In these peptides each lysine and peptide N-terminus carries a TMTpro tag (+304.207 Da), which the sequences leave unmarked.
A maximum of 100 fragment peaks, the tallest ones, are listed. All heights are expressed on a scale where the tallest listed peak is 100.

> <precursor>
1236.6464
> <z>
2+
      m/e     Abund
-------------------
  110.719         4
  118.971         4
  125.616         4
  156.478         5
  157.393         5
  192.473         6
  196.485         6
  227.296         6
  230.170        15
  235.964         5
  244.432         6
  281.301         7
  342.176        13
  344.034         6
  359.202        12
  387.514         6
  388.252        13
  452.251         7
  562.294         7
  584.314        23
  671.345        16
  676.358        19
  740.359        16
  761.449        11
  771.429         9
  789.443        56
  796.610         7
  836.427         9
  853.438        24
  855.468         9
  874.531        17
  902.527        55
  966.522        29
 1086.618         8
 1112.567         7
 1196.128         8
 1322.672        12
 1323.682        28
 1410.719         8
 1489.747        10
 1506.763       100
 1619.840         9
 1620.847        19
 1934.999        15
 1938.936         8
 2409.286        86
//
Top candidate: M[Oxidation]SGGSLIPSPNQQALSPQPSR - confident
Modified residues: oxidation on M1 | Formula: C98[13C]7H175N29[15N]2O35S | Calculated mass: 2471.2763 Da | Precursor error: +0.8 ppm | Share of listed intensity explained: 55% | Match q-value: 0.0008
What each peak is:
y3 359.202
y5 584.314
y6 671.345
y8 855.468
y12 1322.672
y14 1506.763
y15 1619.840
b1 452.251
b5 740.359
b6 853.438
b7 966.522
b12 1489.747
y3-NH3 342.176
b5-CH4SO 676.358
b6-CH4SO 789.443
b7-CH4SO 902.527

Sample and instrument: Sampled organism(s): Mus musculus. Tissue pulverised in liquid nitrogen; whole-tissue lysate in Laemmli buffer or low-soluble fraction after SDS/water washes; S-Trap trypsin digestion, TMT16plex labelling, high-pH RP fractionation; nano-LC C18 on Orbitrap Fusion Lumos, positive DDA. Sample conditions: strain: C57BL/6J; genotype: wild type; mixed in run: ages 6, 15, 24 and 30 months. Proteins were proteolysed with trypsin. The measurements were made on Orbitrap Fusion Lumos.